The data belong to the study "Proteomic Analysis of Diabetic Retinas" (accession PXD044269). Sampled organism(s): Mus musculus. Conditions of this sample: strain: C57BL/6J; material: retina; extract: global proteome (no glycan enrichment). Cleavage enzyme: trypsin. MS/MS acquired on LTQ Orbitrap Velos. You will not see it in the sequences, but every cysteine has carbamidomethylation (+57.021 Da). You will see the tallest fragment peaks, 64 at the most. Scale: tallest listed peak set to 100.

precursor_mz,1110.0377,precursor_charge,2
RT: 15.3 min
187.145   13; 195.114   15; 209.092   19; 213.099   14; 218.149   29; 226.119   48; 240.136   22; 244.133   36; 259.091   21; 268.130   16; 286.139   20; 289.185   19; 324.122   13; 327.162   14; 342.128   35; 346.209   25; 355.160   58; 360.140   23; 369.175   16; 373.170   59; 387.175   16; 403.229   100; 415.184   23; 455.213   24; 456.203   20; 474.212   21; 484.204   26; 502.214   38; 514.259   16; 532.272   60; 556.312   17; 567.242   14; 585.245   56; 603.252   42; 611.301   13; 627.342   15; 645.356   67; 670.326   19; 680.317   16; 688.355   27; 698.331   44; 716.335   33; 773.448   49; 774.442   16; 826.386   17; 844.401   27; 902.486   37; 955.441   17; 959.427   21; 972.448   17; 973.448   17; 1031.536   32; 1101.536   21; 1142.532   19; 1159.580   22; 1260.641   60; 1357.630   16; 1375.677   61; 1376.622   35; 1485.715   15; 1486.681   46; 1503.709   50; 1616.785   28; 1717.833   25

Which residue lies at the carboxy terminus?
Residue: lysine (K).

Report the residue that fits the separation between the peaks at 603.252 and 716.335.
A gap of 113.083 fits leucine or isoleucine (L/I), residue mass 113.084.

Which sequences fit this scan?
DKEETIQDTQEEKLEGGAAK, probability 99%

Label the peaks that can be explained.
218.149 [y2] | 226.119 [b2-H2O] | 244.133 [b2] | 259.091 [int. EE] | 289.185 [y3] | 342.128 [int. EET-H2O] | 346.209 [y4] | 355.160 [b3-H2O] | 360.140 [int. EET] | 373.170 [b3] | 403.229 [y5] | 484.204 [b4-H2O] | 502.214 [b4] | 514.259 [y6-H2O] | 532.272 [y6] | 585.245 [b5-H2O] | 603.252 [b5] | 627.342 [y7-H2O] | 645.356 [y7] | 698.331 [b6-H2O] | 716.335 [b6] | 773.448 [y8] | 826.386 [b7-H2O] | 844.401 [b7] | 902.486 [y9] | 959.427 [b8] | 1031.536 [y10] | 1101.536 [parent-NH3²⁺] | 1159.580 [y11] | 1260.641 [y12] | 1375.677 [y13] | 1485.715 [y14-H2O] | 1486.681 [y14-NH3] | 1503.709 [y14] | 1616.785 [y15] | 1717.833 [y16]

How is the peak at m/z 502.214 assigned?
m/z 502.214 is assigned as b4, that is, the first 4 residues (DKEE), charge 1+.

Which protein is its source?
Band 4.1-like protein 2 (Epb41l2, O70318), residues 165 to 184.

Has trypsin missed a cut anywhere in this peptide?
Yes; the enzyme missed 2, after K2 and K13.